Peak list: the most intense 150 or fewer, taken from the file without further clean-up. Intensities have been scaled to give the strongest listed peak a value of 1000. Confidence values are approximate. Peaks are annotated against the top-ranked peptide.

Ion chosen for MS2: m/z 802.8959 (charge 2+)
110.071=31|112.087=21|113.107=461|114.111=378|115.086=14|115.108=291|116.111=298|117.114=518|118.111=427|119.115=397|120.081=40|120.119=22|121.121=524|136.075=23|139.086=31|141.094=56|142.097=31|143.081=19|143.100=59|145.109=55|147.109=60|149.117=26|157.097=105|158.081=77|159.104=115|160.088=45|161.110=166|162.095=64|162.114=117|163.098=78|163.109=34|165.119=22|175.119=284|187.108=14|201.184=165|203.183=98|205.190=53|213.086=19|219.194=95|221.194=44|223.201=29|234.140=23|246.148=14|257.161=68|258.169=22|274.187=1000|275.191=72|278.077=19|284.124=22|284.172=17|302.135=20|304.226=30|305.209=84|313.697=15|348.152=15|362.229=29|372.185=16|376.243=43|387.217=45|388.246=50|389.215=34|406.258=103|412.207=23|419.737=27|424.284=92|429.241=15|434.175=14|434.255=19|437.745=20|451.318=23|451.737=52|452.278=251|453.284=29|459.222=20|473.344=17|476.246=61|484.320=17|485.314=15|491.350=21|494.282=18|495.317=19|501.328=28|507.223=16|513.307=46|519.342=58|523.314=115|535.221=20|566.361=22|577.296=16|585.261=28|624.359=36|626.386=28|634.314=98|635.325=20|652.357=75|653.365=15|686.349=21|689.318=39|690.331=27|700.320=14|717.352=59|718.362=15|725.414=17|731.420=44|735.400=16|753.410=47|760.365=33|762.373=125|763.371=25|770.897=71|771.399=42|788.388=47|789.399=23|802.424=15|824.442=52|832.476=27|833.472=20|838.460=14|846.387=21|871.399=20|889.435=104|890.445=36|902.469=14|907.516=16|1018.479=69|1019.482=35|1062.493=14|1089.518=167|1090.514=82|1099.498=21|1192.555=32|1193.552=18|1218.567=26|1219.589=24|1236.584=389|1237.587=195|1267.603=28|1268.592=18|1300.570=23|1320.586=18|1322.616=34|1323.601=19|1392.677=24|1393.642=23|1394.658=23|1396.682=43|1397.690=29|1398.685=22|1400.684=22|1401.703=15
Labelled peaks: y1 +R 175.119 | y2 +V 274.187 | y3 +D 389.215 | y4 +S 476.246 | y5 +T 577.296 | y6 +G 634.314 | b1 +[+304.2054]-F 452.278 | b2 +A 523.314 | b3 +Q[+0.9840] 652.357 | b4 +T 753.410 | b5 +A 824.442 | y2-NH3 257.161 | y3-NH3 372.185 | y4-NH3 459.222 | y7-CH4SO 717.352 | y8-CH4SO 788.388 | y9-CH4SO 889.435 | y10-CH4SO 1018.479 | y11-CH4SO 1089.518 | b3-NH3 635.325 | b4-H2O 735.400 | b10-CH4SO 1267.603 | a1 424.284 | a2 495.317 | a3 624.359 | a4 725.414 | p-CH4SO(2+) 770.897 | internal-AQ[+0.9840]T-H2O 284.124 | internal-AQ[+0.9840]T 302.135 | immonium R-NH3 112.087 | reporter 113.107 | reporter 114.111 | reporter 115.108 | reporter 116.111 | reporter 117.114 | reporter 118.111 | reporter 119.115 | reporter 120.119 | reporter 121.121 | y2 M+1 275.191 | b1 M+1 453.284 | b3 M+1 653.365 | y7-CH4SO M+1 718.362 | p-CH4SO(2+) M+1 771.399 | y9-CH4SO M+1 890.445 | y10-CH4SO M+1 1019.482 | y11-CH4SO M+1 1090.514
First choice: [+304.2054]-FAQ[+0.9840]TAM[+15.9949]GTSDVR
Confidence in the match: confident
PTMs: an iTRAQ 8-plex tag on the N-terminus, deamidation on Q3 and oxidation on M6
Chemical formula: C60[13C]7H109N18[15N]O24S
Error: -2.9 ppm
Cleavages seen: 11 of 11
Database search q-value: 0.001
Residues whose order the peaks leave open: none

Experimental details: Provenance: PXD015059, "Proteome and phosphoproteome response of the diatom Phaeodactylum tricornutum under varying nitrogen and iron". Species: Phaeodactylum tricornutum. Recorded for this sample: material: cells. Protein cleavage by trypsin. The experiment used LTQ Orbitrap Velos as its mass spectrometer.